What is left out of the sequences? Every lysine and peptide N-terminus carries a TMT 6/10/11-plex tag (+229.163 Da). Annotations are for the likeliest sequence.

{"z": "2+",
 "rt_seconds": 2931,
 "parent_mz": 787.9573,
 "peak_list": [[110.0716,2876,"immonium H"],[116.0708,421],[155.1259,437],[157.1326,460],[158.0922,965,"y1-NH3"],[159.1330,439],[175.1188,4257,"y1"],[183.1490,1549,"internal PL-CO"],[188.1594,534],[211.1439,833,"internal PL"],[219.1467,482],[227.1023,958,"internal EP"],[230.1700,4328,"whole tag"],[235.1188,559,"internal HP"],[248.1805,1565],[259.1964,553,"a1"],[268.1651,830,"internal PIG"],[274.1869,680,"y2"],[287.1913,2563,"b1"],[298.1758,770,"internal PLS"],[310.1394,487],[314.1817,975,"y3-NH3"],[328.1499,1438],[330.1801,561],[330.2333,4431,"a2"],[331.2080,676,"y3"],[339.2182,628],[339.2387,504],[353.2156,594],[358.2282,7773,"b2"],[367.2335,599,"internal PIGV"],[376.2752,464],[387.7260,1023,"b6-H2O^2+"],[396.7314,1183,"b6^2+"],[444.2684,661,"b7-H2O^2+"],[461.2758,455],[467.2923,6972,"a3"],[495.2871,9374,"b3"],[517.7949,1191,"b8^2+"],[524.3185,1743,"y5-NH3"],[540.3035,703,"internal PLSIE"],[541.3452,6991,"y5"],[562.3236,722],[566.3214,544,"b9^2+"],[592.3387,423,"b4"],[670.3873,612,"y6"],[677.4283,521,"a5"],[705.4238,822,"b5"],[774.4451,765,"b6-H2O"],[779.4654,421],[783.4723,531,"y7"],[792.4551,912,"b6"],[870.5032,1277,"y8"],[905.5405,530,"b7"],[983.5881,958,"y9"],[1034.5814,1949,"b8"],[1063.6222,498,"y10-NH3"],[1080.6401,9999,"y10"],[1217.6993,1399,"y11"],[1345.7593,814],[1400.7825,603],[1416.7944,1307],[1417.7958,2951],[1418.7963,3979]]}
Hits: {"GAHPLSIEPIGVR": "very high, 99%"}
Mods: only the fixed ones | Mass error: -9.1 ppm | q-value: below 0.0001 | Organism: Equus caballus | Observed mass: 1573.900 Da

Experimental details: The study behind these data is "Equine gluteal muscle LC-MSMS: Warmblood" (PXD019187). Taxonomy: Equus caballus. The sample: strain: Warmblood; material: gluteus medius muscle; mixed groups: myofibrillar myopathy and control horses in one TMT10 set; extract: RIPA buffer protein extract, tryptic peptides. The protease here was trypsin. The data come from Q Exactive HF.